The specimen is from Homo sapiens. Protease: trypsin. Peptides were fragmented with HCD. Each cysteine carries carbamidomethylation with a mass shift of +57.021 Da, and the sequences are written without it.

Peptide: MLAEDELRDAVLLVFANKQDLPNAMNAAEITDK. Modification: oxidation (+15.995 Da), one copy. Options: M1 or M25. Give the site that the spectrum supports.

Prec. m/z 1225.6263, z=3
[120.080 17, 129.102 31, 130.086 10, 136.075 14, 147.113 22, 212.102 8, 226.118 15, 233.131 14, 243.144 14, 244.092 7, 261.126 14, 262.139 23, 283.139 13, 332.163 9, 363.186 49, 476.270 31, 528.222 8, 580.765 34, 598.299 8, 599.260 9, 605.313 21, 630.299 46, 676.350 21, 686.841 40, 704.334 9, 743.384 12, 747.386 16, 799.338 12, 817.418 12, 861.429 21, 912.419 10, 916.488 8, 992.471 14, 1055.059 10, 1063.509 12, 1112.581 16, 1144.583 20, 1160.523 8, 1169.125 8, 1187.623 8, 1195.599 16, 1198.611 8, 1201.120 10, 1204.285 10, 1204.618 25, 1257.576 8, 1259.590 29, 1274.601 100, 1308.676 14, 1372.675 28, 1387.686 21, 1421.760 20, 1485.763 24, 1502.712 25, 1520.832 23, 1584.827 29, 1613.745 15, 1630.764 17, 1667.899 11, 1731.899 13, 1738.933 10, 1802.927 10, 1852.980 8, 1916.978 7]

A modification at M1 accounts for b11^2 at 630.299, b12^2 at 686.841 and y12 at 1274.601, whereas one at M25 does not. M1 carries the modification: M(ox)LAEDELRDAVLLVFANKQDLPNAMNAAEITDK.

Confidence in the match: confident, 99%
Ion assignments: 1274.601 (y12) | 363.186 (y3) | 630.299 (b11^2) | 686.841 (b12^2) | 580.765 (b10^2) | 129.102 (y1-H2O) | 476.270 (y4) | 1584.827 (b14) | 1259.590 (b11) | 1372.675 (b12) | 1502.712 (y14) | 1204.618 (parent-CH4SO^3+i) | 1485.763 (b13) | 1520.832 (b14-CH4SO) | 262.139 (y2) | 147.113 (y1) | 676.350 (y6) | 605.313 (y5) | 1387.686 (y13) | 861.429 (y8) | 1421.760 (b13-CH4SO) | 1144.583 (b20^2) | 120.080 (F immonium) | 1630.764 (y15) | 1195.599 (b11-CH4SO) | 747.386 (y7) | 1613.745 (y15-NH3) | 261.126 (b2) | 992.471 (y9) | 243.144 (internal-NK) | 1308.676 (b12-CH4SO) | 233.131 (a2) | 283.139 (internal-PNA) | 1731.899 (b15) | 743.384 (b13^2) | 1063.509 (y10) | 1667.899 (b15-CH4SO) | 1201.120 (b21^2) | 1738.933 (b16-CH4SO) | 1802.927 (b16) | 130.086 (y1-NH3) | 1204.285 (parent-CH4SO^3) | 332.163 (b3) | 599.260 (internal-PNAMNA) | 212.102 (internal-PN) | 1852.980 (b17-CH4SO) | 1257.576 (y12-NH3) | 528.222 (internal-PNAMN) | 1160.523 (b10) | 244.092 (internal-QD) | 1916.978 (b17)